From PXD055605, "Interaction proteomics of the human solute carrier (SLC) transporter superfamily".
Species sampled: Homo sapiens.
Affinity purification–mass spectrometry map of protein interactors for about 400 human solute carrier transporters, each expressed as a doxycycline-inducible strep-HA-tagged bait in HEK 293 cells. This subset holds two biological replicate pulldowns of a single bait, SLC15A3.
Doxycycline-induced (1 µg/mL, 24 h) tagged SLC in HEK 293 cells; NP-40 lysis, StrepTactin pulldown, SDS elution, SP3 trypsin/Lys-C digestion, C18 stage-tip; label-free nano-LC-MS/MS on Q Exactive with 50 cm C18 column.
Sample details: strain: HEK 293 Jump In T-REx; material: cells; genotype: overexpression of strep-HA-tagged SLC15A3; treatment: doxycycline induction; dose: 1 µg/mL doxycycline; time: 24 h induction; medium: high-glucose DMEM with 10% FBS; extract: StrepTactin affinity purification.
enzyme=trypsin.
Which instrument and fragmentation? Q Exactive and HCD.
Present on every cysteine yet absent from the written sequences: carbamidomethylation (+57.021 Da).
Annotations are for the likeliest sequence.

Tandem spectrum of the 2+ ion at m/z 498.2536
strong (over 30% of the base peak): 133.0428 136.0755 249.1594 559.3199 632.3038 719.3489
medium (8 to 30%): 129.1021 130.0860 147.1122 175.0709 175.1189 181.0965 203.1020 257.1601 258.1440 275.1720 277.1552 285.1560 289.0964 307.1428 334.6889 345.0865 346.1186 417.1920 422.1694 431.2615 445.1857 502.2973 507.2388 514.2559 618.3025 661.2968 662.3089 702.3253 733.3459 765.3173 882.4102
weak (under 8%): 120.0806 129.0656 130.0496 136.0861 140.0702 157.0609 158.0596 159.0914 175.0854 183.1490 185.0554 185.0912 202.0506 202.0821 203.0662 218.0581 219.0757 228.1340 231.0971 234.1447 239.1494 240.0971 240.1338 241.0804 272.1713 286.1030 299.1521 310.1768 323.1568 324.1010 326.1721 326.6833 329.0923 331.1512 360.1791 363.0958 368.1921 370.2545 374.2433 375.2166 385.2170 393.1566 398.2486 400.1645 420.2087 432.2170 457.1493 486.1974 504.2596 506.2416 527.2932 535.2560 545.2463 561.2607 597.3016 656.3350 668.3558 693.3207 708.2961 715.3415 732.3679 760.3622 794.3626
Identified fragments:
147.11	y1 +K
275.17	y2 +Q
374.24	y3 +V
431.26	y4 +G
502.30	y5 +A
559.32	y6 +G
719.35	y7 +C
360.18	y7²⁺
882.41	y8 +Y
277.16	b2 +IY
129.10	y1-H2O
130.09	y1-NH3
257.16	y2-H2O
258.14	y2-NH3
702.33	y7-NH3
249.16	a2
228.13	internal AGV
285.16	internal GVQ
289.10	internal CGA
346.12	internal CGAG
133.04	C(cam) immonium
136.08	Y immonium
Top hit: IYCGAGVQK (0.99)
Modified residues: only the fixed ones; Mass error: +2.1 ppm; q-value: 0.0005; From protein: Protein-L-isoaspartate O-methyltransferase domain-containing protein 1 (PCMTD1, Q96MG8); Residues: 163-171; Protein's organism: Homo sapiens
Likely co-fragmented peptide: DSCPLDCK, charge 2, m/z 497.70; its peaks: b2 203.07, y2 307.14, b3 363.10, y3 422.17, y4 535.26, y5 632.30